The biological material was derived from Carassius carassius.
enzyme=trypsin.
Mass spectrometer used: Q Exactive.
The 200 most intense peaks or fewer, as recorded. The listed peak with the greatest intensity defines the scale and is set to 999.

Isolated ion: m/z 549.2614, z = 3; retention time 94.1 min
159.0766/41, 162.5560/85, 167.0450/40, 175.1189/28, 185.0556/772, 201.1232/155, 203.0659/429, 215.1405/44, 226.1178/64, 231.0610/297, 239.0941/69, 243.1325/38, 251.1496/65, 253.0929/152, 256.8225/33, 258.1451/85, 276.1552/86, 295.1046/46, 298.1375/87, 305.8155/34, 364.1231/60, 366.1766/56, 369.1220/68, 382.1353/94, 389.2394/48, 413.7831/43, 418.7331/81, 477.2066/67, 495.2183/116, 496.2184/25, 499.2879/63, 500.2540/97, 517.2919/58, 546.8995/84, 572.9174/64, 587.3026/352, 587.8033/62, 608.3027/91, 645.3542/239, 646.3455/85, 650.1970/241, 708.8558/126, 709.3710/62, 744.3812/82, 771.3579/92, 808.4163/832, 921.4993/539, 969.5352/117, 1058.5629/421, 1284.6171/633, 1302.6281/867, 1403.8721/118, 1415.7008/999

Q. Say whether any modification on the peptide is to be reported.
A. No, none to report.

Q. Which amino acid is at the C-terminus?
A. It is lysine (K).

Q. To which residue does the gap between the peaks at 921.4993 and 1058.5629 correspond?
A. The spacing of 137.0636 matches histidine (H), whose residue mass is 137.0589.

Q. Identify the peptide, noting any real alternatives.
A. DDLEDHLYQQLEK (confidence 0.99)

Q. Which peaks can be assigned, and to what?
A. 203.0659 is a2, 215.1405 is internal LE-CO, 231.0610 is b2, 243.1325 is internal LE, 251.1496 is internal HL, 253.0929 is internal DH, 258.1451 is y2-H2O, 276.1552 is y2, 364.1231 is internal EDH-H2O, 366.1766 is internal DHL, 382.1353 is internal EDH, 389.2394 is y3, 495.2183 is internal LEDH, 496.2184 is internal LEDH isotope, 499.2879 is y4-H2O, 517.2919 is y4, 587.3026 is y9 2+, 587.8033 is y9 2+ isotope, 645.3542 is y5, 808.4163 is y6, 921.4993 is y7, 1058.5629 is y8, 1284.6171 is y10-H2O, 1302.6281 is y10, 1415.7008 is y11

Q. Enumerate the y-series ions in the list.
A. y2, y3, y4, y5, y6, y7, y8, y9, y10 and y11.

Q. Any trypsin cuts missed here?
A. It has none.